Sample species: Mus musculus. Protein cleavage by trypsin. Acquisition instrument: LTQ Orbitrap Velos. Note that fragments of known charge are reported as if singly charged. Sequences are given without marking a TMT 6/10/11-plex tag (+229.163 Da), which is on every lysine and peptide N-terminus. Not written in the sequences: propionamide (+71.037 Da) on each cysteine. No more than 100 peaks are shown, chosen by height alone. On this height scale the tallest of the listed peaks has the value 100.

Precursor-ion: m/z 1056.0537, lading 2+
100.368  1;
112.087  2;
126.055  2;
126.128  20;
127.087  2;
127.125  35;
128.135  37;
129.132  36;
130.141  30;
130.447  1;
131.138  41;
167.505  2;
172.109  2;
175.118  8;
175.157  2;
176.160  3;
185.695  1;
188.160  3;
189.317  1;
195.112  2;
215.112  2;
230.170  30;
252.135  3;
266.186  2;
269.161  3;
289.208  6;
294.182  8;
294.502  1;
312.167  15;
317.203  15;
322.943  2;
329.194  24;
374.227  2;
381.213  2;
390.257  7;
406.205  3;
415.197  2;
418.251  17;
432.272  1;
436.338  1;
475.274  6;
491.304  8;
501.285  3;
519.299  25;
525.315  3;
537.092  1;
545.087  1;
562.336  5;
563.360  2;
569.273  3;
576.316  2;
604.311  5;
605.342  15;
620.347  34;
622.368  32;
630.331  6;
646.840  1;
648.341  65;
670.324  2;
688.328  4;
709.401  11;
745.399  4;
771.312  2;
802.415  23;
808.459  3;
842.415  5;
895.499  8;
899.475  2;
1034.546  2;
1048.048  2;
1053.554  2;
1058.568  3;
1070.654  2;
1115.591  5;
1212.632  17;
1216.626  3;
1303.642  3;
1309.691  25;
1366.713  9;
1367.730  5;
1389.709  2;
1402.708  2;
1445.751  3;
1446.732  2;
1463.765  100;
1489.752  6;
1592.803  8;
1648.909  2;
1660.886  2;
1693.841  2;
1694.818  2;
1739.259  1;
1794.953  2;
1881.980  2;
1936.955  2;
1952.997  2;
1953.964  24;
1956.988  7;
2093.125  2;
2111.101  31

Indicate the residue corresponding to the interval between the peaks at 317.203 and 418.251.
The match is threonine (T): gap 101.048, residue mass 101.048.

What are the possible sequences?
STTEPGPPGYSVSPPVPGR (99%)

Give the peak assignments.
1463.765 = y15; 648.341 = b4; 131.138 = tag reporter; 128.135 = tag reporter; 129.132 = tag reporter; 127.125 = tag reporter; 620.347 = a4; 622.368 = y6; 2111.101 = precursor; 130.141 = tag reporter; 230.170 = cleaved tag; 519.299 = b3; 1309.691 = y13; 329.194 = y3; 802.415 = b6; 126.128 = tag reporter; 418.251 = b2; 1212.632 = y12; 317.203 = b1; 312.167 = y3-NH3; 605.342 = y6-NH3; 709.401 = y7; 1366.713 = y14; 175.118 = y1; 491.304 = a3; 895.499 = y9; 294.182 = int PPV; 1592.803 = y16; 390.257 = a2; 289.208 = a1; 1489.752 = b13; 630.331 = b4-H2O; 1115.591 = y11; 745.399 = b5; 1445.751 = y15-H2O; 1058.568 = y10; 252.135 = int PGP; 501.285 = b3-H2O; 1303.642 = b11; 808.459 = y8; 525.315 = y5; 569.273 = int PGPPGY; 899.475 = b7; 1402.708 = b12; 1053.554 = b9; 1446.732 = y15-NH3; 1693.841 = y17; 215.112 = y2-NH3; 415.197 = int PPGY; 195.112 = int PP; 381.213 = int VSPP; 112.087 = immonium R-NH3; 646.840 = y13-NH3²⁺

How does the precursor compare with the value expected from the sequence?
m/z calculated: 1056.0522. Resulting error: +1.5 ppm.

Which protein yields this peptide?
Hepatic and glial cell adhesion molecule (Hepacam, Q640R3), residues 333 to 351.

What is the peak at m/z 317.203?
That's b1 at m/z 317.203, in other words the first residue (S), charge 1+.